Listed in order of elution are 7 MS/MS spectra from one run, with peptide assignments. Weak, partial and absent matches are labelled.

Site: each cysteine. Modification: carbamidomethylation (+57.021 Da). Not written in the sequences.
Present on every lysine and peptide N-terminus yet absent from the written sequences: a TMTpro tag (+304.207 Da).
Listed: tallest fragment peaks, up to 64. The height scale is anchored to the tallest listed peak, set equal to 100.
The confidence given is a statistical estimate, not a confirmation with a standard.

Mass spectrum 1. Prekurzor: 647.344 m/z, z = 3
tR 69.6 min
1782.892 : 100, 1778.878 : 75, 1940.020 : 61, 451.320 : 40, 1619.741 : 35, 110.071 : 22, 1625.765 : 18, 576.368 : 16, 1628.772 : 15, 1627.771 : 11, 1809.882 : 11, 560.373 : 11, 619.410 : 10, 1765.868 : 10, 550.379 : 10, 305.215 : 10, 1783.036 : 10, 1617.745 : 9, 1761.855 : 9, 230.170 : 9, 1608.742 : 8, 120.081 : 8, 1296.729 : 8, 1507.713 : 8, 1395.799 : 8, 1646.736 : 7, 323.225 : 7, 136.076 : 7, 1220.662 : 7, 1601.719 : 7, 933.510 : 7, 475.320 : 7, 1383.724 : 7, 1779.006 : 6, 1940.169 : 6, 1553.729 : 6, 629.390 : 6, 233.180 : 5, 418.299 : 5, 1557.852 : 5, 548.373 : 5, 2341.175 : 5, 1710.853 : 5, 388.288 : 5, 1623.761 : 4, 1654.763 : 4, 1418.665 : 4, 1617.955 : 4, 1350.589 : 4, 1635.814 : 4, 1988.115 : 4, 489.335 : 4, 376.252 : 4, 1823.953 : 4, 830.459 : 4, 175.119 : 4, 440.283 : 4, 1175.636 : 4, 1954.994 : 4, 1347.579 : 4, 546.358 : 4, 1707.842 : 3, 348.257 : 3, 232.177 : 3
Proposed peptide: unknown

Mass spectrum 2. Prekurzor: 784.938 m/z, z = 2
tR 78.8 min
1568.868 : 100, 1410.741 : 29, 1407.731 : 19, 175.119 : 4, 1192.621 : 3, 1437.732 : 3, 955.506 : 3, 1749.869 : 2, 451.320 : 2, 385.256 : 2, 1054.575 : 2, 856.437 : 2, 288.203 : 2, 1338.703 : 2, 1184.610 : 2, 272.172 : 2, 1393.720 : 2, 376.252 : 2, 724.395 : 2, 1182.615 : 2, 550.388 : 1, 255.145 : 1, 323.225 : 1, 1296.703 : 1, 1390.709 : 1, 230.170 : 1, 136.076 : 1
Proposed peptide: ASFNMVVEIPR as its M+2 isotope
Conf.: high, 90%
Annotated peaks:
y1: 175.119
y3: 385.256
y2: 272.172
b1: 376.252
b4: 724.395
b8: 1182.615
y2-NH3: 255.145

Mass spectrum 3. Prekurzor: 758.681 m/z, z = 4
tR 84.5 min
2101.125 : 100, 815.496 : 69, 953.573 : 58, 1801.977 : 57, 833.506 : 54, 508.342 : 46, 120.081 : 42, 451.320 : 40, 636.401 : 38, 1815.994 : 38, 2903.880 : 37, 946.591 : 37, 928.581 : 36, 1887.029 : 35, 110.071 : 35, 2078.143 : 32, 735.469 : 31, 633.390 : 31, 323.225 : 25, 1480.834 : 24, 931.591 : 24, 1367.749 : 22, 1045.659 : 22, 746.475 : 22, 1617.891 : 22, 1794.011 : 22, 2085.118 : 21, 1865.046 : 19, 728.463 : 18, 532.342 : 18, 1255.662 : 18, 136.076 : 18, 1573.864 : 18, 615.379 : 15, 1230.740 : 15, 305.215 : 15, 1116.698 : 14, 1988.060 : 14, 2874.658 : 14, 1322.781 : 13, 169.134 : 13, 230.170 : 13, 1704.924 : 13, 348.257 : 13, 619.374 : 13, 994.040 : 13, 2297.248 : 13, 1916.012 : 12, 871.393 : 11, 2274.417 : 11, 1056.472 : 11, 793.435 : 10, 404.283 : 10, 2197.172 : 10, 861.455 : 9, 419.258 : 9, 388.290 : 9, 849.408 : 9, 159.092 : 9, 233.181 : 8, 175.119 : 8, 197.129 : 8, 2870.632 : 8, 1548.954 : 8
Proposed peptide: NITLSLVANPSHLEAVDPVVQGK with a sodium ion in place of a proton (+21.982 Da); the site is not settled
Conf.: high, 90%
Annotated peaks:
b17: 2101.125
b5-H2O: 815.496
y14: 1801.977
b5: 833.506
y2: 508.342
y1: 451.320
y3: 636.401
b14: 1815.994
b6: 946.591
b6-H2O: 928.581
b15: 1887.029
imm H: 110.071
y4: 735.469
b3: 633.390
y11: 1480.834
y6: 931.591
y10: 1367.749
b7: 1045.659
b4: 746.475
y12: 1617.891
b4-H2O: 728.463
b2: 532.342
b3-H2O: 615.379
b9: 1230.740
cleaved tag: 305.215
b8: 1116.698
internal-PV-CO: 169.134
y13: 1704.924
y3-NH3: 619.374
y16²⁺: 994.040
b19: 2297.248
y15: 1916.012
b1: 419.258
internal-PV: 197.129

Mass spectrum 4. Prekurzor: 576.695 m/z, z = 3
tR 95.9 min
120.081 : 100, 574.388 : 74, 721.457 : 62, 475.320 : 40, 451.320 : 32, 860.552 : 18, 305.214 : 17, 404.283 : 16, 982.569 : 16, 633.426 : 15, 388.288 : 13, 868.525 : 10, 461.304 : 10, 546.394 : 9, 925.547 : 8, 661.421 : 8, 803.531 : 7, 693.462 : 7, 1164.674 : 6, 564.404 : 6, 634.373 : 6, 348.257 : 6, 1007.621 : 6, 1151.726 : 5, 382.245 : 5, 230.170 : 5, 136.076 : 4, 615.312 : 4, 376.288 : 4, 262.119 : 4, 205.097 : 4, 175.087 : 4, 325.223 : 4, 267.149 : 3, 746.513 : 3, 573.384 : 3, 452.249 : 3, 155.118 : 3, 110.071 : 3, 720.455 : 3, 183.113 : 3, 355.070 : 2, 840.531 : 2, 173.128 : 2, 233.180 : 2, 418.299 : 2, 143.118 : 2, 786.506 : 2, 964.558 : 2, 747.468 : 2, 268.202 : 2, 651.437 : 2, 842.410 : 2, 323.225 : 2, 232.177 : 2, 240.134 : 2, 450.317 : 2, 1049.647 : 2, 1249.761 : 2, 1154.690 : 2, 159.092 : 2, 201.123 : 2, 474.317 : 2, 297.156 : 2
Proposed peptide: VAVFFGGLS(-18.01)IK
Conf.: high, 90%
Annotated peaks:
imm F: 120.081
b3: 574.388
b4: 721.457
b2: 475.320
y1: 451.320
y6: 860.552
cleaved tag: 305.214
b1: 404.283
b7: 982.569
y3: 633.426
b5: 868.525
a3: 546.394
b6: 925.547
y5: 803.531
a4: 693.462
b9: 1164.674
y2: 564.404
y7: 1007.621
a1: 376.288
internal-FGG: 262.119
internal-FG: 205.097
y4: 746.513
internal-LS(-18.01)-CO: 155.118
internal-LS(-18.01): 183.113
a5: 840.531
y5-NH3: 786.506
b7-H2O: 964.558
internal-GLS(-18.01): 240.134
y8: 1154.690
internal-GGLS(-18.01): 297.156

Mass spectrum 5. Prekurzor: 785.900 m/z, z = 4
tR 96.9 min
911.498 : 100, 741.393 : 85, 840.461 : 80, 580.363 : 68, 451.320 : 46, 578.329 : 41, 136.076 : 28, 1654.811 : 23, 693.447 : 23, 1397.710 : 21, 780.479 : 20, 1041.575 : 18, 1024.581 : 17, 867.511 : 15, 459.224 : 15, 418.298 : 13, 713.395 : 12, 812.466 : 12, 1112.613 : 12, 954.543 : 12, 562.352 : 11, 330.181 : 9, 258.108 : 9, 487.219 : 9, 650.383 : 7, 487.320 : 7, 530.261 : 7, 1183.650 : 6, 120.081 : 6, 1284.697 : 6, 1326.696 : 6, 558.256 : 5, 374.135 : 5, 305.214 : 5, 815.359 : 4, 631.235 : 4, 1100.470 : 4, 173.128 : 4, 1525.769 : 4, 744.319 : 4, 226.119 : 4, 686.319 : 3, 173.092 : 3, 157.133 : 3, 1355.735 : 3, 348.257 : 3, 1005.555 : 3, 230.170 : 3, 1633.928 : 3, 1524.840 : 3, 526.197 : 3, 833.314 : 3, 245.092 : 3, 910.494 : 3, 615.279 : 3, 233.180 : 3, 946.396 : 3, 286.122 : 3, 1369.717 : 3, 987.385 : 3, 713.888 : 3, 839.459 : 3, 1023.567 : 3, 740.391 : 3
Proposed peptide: LCYVALD(-18.01)FEQEMATAASSSSLEK
Conf.: low, 55%
Lower-ranked matches: LCYVALDFE(-18.01)QEMATAASSSSLEK, very low, 35%
The fragments leave the site open.
Annotated peaks under the best match:
b5: 911.498
b3: 741.393
b4: 840.461
y2: 580.363
y1: 451.320
b2: 578.329
imm Y: 136.076
b11: 1654.811
y3: 693.447
b9: 1397.710
y4: 780.479
y7: 1041.575
b6: 1024.581
y5: 867.511
b1: 418.298
a3: 713.395
a4: 812.466
y8: 1112.613
y6: 954.543
y2-H2O: 562.352
internal-EQ: 258.108
internal-LD(-18.01)FE: 487.219
y9: 1183.650
imm F: 120.081
y10: 1284.697
internal-D(-18.01)FE: 374.135
cleaved tag: 305.214
b10: 1525.769
internal-AT: 173.092
y11: 1355.735
internal-D(-18.01)F: 245.092
a9: 1369.717
y7-H2O: 1023.567

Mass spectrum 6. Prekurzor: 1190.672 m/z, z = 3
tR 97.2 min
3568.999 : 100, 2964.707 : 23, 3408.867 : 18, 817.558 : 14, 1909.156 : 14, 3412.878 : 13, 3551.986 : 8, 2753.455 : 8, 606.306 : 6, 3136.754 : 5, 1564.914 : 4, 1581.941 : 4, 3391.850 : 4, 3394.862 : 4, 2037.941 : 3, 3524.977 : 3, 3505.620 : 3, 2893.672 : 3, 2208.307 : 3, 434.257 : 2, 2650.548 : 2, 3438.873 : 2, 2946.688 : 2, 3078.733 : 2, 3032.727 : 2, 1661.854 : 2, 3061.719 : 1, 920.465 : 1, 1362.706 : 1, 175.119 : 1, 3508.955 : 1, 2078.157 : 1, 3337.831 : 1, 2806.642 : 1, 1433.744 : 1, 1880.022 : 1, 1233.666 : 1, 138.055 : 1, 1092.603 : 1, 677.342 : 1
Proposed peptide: EGN(+0.98)ASGVSLLEALDTILPPTRPTDKPLR
Conf.: high, 90%
Annotated peaks:
y25: 2964.707
y4: 817.558
y14: 1909.156
b24: 2753.455
b3: 606.306
y27: 3136.754
y11-NH3: 1564.914
y11: 1581.941
y24: 2893.672
y17: 2208.307
b1: 434.257
y21: 2650.548
y25-H2O: 2946.688
b14: 1661.854
y26-H2O: 3061.719
b7: 920.465
b11: 1362.706
y1: 175.119
y23: 2806.642
b12: 1433.744
b10: 1233.666
b4: 677.342

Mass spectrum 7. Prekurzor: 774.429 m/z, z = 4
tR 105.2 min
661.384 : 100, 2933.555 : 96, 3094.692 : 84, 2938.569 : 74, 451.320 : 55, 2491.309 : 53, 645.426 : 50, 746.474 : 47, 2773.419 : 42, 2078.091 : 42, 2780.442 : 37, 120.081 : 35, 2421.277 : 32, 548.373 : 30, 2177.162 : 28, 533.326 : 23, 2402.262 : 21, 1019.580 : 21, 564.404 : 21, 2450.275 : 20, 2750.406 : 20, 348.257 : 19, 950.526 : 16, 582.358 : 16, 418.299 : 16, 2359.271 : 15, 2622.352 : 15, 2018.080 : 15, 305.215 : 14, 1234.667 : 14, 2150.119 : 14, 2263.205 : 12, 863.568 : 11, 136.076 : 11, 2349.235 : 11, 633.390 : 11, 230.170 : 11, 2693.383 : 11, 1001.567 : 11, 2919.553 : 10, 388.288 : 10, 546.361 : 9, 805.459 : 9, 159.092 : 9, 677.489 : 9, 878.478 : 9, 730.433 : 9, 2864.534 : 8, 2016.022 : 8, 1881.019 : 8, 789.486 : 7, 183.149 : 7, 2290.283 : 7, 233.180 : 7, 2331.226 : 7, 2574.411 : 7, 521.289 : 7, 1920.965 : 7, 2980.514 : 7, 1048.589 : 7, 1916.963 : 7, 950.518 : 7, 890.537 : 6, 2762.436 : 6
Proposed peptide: TDVNKIEEFLEEVLCPPK + a sodium ion in place of a proton (+21.982 Da) (site open)
Conf.: low, 40%
Annotated peaks:
precursor: 3094.692
y1: 451.320
y3: 645.426
b12: 2078.091
imm F: 120.081
y2: 548.373
b13: 2177.162
b15: 2450.275
cleaved tag: 305.215
y4: 805.459
y16: 2574.411
b2: 521.289

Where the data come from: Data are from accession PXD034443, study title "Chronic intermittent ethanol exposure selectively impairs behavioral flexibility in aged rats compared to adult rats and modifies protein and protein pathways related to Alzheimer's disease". Species: Rattus norvegicus. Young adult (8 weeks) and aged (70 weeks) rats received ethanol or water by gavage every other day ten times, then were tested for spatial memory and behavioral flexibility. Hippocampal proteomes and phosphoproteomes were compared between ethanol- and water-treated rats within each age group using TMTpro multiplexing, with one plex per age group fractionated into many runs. The sample: material: hippocampus; time: aged (70 weeks old at start); tmt mix: ethanol gavage and water gavage rats; fraction: 9. Cleaved with trypsin. What were the spectra measured on? Q Exactive HF.